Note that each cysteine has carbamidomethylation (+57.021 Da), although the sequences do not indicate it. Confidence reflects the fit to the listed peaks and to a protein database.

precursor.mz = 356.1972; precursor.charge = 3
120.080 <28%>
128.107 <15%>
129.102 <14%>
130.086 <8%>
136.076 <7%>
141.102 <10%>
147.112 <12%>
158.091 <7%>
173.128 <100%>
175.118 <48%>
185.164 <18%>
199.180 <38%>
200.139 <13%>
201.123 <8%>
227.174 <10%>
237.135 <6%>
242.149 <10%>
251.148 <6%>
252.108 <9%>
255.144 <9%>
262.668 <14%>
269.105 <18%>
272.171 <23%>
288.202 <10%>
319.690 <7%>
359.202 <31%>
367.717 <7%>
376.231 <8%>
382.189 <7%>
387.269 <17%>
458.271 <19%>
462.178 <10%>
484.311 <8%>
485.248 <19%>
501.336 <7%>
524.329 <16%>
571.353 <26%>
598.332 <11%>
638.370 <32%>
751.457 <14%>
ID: NLMHLVSPR, probability 0.99
Modifications: none | Precursor error: -5.2 ppm | Matched intensity: 27% | Source protein: Beclin 1-associated autophagy-related key regulator (Atg14, Q8CDJ3) | Species: Mus musculus | Observed mass: 1065.570 Da | Stretches of unproven order: N1-H4
Fragment assignments:
158.091 → y1-NH3
175.118 → y1
200.139 → a2
255.144 → y2-NH3
272.171 → y2
359.202 → y3
382.189 → int LMH
458.271 → y4
571.353 → y5

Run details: The material is from Mus musculus. Protease used: trypsin. Spectra were recorded on Q Exactive HF using HCD fragmentation.